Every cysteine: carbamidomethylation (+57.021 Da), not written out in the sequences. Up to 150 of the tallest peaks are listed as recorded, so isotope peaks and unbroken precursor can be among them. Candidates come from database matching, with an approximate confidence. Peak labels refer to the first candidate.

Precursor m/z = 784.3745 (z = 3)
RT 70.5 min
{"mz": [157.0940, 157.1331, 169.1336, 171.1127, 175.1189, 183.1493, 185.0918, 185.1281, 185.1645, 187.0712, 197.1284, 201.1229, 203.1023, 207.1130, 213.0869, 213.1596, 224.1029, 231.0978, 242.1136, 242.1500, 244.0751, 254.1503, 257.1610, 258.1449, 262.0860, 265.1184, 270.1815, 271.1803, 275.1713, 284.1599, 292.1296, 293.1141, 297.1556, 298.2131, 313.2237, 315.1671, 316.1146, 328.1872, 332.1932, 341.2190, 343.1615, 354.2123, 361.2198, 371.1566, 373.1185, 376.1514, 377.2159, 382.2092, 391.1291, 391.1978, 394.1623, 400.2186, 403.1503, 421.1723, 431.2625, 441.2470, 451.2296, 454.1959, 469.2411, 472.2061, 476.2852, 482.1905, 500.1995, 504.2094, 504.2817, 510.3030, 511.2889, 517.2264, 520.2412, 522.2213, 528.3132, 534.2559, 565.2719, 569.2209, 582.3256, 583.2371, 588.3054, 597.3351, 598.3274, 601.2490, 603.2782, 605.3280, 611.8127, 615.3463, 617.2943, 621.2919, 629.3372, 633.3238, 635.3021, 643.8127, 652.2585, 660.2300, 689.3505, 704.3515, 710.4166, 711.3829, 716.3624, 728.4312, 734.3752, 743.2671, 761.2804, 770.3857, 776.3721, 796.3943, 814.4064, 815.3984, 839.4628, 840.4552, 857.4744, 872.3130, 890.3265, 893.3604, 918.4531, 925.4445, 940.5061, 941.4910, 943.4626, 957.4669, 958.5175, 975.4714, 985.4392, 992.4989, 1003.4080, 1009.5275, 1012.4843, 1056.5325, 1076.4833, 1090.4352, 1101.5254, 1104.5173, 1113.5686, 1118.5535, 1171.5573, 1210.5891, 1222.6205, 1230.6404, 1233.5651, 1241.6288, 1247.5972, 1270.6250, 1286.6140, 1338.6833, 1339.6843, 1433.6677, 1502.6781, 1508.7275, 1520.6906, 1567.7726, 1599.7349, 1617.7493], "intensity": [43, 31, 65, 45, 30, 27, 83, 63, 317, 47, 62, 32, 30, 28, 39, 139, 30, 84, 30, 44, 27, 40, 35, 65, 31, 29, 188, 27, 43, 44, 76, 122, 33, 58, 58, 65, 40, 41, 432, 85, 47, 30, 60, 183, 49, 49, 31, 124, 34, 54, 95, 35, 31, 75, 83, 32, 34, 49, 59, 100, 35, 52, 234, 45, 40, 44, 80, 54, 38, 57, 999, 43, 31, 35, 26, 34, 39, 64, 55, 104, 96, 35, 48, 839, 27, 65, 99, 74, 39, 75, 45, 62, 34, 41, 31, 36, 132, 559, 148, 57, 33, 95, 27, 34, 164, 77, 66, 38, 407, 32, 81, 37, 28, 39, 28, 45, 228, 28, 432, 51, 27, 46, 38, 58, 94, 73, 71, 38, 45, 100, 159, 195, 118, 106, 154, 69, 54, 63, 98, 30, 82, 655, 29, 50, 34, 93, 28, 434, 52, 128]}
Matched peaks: internal PV-CO = 169.1336 | internal IG = 171.1127 | internal PS = 185.0918 | a2+ = 185.1645 | internal GE = 187.0712 | internal PV = 197.1284 | internal LS = 201.1229 | internal ET-CO = 203.1023 | internal ET-H2O = 213.0869 | b2+ = 213.1596 | internal PSG-H2O = 224.1029 | internal ET = 231.0978 | internal PSG = 242.1136 | internal IGA = 242.1500 | internal CT-H2O = 244.0751 | internal PVG = 254.1503 | y2-H2O+ = 257.1610 | y2-NH3+ = 258.1449 | internal CT = 262.0860 | internal YE-CO = 265.1184 | b3+ = 270.1815 | y2+ = 275.1713 | internal SPV = 284.1599 | internal GAY = 292.1296 | internal YE = 293.1141 | a4+ = 313.2237 | y3-NH3+ = 315.1671 | internal GEE = 316.1146 | y3+ = 332.1932 | b4+ = 341.2190 | internal TPSG = 343.1615 | internal PSGE = 371.1566 | internal ECT-H2O = 373.1185 | internal YET-H2O = 376.1514 | internal PVGQ = 382.2092 | internal ECT = 391.1291 | internal YET = 394.1623 | internal GAYE = 421.1723 | y4+ = 431.2625 | a5+ = 476.2852 | internal PSGEE = 500.1995 | internal CTEL = 504.2094 | b5+ = 504.2817 | y5-NH3+ = 511.2889 | y5+ = 528.3132 | y6-H2O+ = 597.3351 | y6-NH3+ = 598.3274 | a6+ = 605.3280 | y6+ = 615.3463 | b6+ = 633.3238 | internal PSGEEC = 660.2300 | y7-H2O+ = 710.4166 | b7-H2O+ = 716.3624 | y7+ = 728.4312 | b7+ = 734.3752 | y8-H2O+ = 839.4628 | y8-NH3+ = 840.4552 | y8+ = 857.4744 | b9+ = 918.4531 | y9-H2O+ = 940.5061 | y9-NH3+ = 941.4910 | b10-H2O+ = 957.4669 | y9+ = 958.5175 | b10+ = 975.4714 | y10-NH3+ = 1101.5254 | b11+ = 1104.5173 | y10+ = 1118.5535 | b12+ = 1233.5651 | y11+ = 1247.5972 | y13+ = 1433.6677 | y14-H2O+ = 1502.6781 | y14+ = 1520.6906 | y15-H2O+ = 1599.7349 | y15+ = 1617.7493
Top hit: VIGAYETPSGEECTELSPVGQK
Probability: 99%
Modifications: only the fixed ones | Molecular formula: C100H159N25O38S | Calculated mass: 2350.0999 Da | Bonds covered: 19 of 21 | Observed mass: 2350.102 Da | Cleavage: one end was not made by the enzyme | Residues whose order the peaks leave open: V1-I2, Q21-K22

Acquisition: The protease used was trypsin. The instrument was Orbitrap Fusion Lumos.